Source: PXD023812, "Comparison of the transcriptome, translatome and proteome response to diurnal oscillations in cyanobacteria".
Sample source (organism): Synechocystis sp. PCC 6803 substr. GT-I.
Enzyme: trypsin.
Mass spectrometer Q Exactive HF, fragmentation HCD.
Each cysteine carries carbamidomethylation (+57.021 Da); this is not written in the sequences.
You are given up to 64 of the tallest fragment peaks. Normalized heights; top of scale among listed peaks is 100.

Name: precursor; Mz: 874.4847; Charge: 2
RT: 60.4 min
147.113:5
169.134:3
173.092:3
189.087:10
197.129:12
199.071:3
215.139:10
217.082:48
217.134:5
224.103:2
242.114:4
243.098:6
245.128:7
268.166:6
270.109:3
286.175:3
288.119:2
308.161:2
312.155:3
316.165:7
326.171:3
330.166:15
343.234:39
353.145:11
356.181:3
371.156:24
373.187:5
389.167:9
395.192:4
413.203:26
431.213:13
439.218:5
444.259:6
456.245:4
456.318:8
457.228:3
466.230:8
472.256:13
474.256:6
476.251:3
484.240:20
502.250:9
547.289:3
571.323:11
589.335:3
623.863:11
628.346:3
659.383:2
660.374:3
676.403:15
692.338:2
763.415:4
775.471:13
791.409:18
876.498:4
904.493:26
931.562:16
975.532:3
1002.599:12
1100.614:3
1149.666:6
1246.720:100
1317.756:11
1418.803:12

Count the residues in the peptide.
17 residues in total.

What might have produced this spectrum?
{"SEITAPFAGVVGYIPVK": "99%"}

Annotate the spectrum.
147.113	y1
343.234	y3
456.318	y4
676.403	y6
775.471	y7
931.562	y9
1002.599	y10
1149.666	y11
1246.720	y12
623.863	y12++
1317.756	y13
659.383	y13++
1418.803	y14
217.082	b2
330.166	b3
431.213	b4
502.250	b5
199.071	b2-H2O
312.155	b3-H2O
413.203	b4-H2O
484.240	b5-H2O
189.087	a2
474.256	a5
169.134	internal-PV-CO
173.092	internal-TA
197.129	internal-PV
215.139	internal-IT
217.134	internal-PF-CO
245.128	internal-PF
268.166	internal-ITA-H2O
286.175	internal-ITA
316.165	internal-APF
373.187	internal-PFAG
472.256	internal-PFAGV
571.323	internal-PFAGVV